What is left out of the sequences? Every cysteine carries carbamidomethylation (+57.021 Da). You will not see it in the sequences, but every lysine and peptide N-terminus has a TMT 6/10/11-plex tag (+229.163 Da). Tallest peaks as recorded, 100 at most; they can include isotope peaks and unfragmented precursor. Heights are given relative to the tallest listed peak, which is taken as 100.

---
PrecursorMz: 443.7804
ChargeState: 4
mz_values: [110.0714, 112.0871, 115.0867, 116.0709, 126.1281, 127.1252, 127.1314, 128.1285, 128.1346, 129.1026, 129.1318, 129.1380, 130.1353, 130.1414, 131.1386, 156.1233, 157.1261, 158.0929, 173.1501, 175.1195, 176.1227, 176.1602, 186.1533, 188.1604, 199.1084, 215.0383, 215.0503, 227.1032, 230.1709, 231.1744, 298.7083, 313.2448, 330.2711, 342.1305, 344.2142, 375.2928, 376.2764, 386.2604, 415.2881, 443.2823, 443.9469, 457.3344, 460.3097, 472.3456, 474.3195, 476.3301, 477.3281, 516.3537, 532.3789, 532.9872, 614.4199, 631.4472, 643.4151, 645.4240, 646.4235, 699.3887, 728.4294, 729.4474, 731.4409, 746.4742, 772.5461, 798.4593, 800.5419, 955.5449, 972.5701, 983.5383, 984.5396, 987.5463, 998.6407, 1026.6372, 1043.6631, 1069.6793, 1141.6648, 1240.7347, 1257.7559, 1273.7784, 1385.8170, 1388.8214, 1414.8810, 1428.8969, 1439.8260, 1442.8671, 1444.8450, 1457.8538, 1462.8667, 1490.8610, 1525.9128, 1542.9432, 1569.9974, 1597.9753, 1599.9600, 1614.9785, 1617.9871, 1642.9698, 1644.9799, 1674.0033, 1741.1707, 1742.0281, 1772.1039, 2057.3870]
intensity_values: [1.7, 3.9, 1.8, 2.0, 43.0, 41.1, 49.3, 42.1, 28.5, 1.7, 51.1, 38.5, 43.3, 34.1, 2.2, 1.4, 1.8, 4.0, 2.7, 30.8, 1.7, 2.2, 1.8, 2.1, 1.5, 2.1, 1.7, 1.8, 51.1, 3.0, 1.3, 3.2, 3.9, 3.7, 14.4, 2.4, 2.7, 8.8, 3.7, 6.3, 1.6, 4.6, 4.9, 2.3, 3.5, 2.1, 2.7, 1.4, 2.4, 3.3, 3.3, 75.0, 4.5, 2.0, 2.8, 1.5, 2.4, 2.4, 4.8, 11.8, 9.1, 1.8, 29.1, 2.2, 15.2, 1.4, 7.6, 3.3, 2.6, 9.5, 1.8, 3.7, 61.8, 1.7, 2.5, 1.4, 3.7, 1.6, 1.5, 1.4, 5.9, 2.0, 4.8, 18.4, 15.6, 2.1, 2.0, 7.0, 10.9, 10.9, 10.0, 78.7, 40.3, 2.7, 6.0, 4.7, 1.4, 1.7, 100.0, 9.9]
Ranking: {"NVKPEDVKR": 0.99}
Modified residues: only the fixed ones
Molecular formula: C70[13C]12H141N18[15N]3O21
Calculated mass: 1771.0925 Da
Explained intensity: 69%
Bonds covered: 6 of 8
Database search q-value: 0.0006
Protein match: Mitochondrial-processing peptidase subunit alpha (PMPCA, Q10713)
Protein positions: 471-479
Measured neutral mass: 1771.092 Da
Order not fixed by the main ion series: V2-K3, P4-E5
What each peak is: Imm-R-17 at 112.0871, reporter ion at 126.1281, reporter ion at 127.1252, reporter ion at 127.1314, reporter ion at 128.1285, reporter ion at 128.1346, reporter ion at 129.1318, reporter ion at 129.1380, reporter ion at 130.1353, reporter ion at 130.1414, reporter ion at 131.1386, y1-17 at 158.0929, y1 at 175.1195, y1 13C at 176.1227, tag ion at 230.1709, tag ion 13C at 231.1744, internal-PED at 342.1305, b1 at 344.2142, a2 at 415.2881, y2 at 532.3789, y3-17 at 614.4199, y3 at 631.4472, internal-KPED at 699.3887, y4-17 at 729.4474, y4 at 746.4742, a3 at 772.5461, internal-PEDVK at 798.4593, b3 at 800.5419, y6-17 at 955.5449, y6 at 972.5701, a5 at 998.6407, b5 at 1026.6372, b6 at 1141.6648, b7 at 1240.7347, y8 at 1428.8969, prec at 1772.1039

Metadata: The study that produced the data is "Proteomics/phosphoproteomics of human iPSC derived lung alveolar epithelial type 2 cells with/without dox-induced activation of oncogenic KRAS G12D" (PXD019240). The analysed material came from Homo sapiens. Recorded for this sample: strain: iPSC line with NKX2-1 GFP and SFTPC tdTomato reporters; material: iPSC-derived alveolar epithelial type 2 cells; genotype: doxycycline-inducible KRAS G12D in AAVS1; extract: whole proteome; tmt mix: doxycycline vs vehicle. Protein cleavage by trypsin. What were the spectra measured on? Q Exactive HF-X. The software merged each recognised isotope cluster into one peak at charge 1.